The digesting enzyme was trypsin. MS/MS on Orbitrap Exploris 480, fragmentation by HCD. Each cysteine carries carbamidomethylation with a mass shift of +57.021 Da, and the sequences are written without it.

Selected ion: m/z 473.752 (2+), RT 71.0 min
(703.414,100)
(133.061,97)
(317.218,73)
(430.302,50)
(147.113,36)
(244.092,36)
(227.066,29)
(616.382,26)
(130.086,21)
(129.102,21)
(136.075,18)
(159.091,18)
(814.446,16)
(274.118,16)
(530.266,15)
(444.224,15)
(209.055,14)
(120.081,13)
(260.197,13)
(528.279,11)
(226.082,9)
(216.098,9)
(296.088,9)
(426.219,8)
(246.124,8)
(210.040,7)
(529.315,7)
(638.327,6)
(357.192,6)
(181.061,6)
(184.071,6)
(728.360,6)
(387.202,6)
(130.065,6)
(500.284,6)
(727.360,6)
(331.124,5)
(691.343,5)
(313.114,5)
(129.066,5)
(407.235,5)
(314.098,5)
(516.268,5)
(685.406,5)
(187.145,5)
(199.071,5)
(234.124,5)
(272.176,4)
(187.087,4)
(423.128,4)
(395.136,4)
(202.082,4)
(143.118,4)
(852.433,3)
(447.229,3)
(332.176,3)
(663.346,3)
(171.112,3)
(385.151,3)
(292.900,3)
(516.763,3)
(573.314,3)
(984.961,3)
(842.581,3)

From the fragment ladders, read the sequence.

At charge 2+, a precursor m/z of 473.752 gives a neutral mass of 945.489 Da.

y fragments, read from the C-terminus, starting with one water and one proton (19.018):
y1 147.113: +128.095 = K
y2 260.197: +113.084 = L/I
y3 317.218: +57.021 = G
y4 430.302: +113.084 = L/I
y5 616.382: +186.080 = W
y6 703.414: +87.032 = S
Beyond the last y ion, up to the whole peptide (MH+): 243.08 = a gap (could be D + Q, or E + N, or G + W, in either order)

The b series is read from the N-terminus and starts from a proton (1.007):
b2 244.092: +243.085 = a gap (could be D + Q, or E + N, or G + W, in either order)
b3 331.124: +87.032 = S

Partial sequence: <243.085>SWLGLK. I and L are not distinguished.

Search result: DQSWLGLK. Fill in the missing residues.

The gap of 243.085 is DQ, calculated 243.086.
Whole peptide: calculated 945.492 Da, measured 945.489.

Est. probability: 99%
Peaks accounted for: 147.11: y1; 260.20: y2; 317.22: y3; 430.30: y4; 616.38: y5; 703.41: y6; 244.09: b2; 331.12: b3; 129.10: y1-H2O; 130.09: y1-NH3; 685.41: y6-H2O; 814.45: y7-NH3; 407.24: y7-H2O++; 226.08: b2-H2O; 227.07: b2-NH3; 313.11: b3-H2O; 314.10: b3-NH3; 216.10: a2; 143.12: LG-CO internal; 171.11: LG internal; 246.12: SW-CO internal; 274.12: SW internal; 357.19: WLG internal; 387.20: SWL internal; 444.22: SWLG internal; 159.09: imm(W)